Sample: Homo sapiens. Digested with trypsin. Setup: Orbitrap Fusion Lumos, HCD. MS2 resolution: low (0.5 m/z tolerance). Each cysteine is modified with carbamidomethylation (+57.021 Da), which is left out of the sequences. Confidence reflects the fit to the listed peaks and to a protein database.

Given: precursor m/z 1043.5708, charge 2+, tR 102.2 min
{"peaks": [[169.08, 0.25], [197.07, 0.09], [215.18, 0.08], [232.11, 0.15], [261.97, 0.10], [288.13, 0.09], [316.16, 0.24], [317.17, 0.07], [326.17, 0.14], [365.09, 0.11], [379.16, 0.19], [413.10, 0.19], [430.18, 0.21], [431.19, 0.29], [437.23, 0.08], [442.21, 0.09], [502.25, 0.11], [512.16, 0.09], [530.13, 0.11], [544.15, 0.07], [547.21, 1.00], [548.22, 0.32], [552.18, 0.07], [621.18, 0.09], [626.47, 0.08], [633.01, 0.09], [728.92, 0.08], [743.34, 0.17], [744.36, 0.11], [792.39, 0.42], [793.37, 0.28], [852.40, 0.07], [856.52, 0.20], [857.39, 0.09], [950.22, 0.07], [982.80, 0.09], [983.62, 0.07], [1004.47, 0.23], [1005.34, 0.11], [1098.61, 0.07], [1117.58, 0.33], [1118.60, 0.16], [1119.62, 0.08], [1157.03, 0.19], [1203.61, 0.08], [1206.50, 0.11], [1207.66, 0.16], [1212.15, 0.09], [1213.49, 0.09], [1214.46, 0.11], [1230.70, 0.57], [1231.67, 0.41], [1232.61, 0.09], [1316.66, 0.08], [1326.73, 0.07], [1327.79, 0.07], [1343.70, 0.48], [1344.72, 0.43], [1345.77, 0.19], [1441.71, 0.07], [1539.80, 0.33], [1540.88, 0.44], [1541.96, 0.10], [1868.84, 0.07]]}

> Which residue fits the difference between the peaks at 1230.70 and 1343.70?
The gap equals 113.00 and corresponds to leucine or isoleucine (L/I), which has a residue mass of 113.08.

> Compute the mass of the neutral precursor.
From (m/z − 1.00728) × 2 we get 2085.127 Da.

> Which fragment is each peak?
{"215.18": "y_2-NH3+", "232.11": "y_2+", "379.16": "y_3+", "437.23": "b_4+", "547.21": "y_5+", "548.22": "y_5+ 13C", "621.18": "b_6+", "743.34": "y_7+", "792.39": "b_8+", "793.37": "b_8+ 13C", "856.52": "y_8+", "857.39": "y_8+ 13C", "1004.47": "b_10+", "1005.34": "b_10+ 13C", "1117.58": "b_11+", "1118.60": "b_11+ 13C", "1230.70": "b_12+", "1231.67": "b_12+ 13C", "1326.73": "b_13-NH3+", "1327.79": "b_13-NH3+ 13C", "1343.70": "b_13+", "1344.72": "b_13+ 13C", "1539.80": "b_15+"}

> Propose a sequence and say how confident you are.
HIADLAGNPDLILPVPAFNV
ID confidence: secure

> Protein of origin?
Beta-enolase (ENO3, P13929), residues 133 to 152.

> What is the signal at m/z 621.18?
Ion: b_6+. m/z: 621.18. Corresponds to the first 6 residues (HIADLA), charge 1+.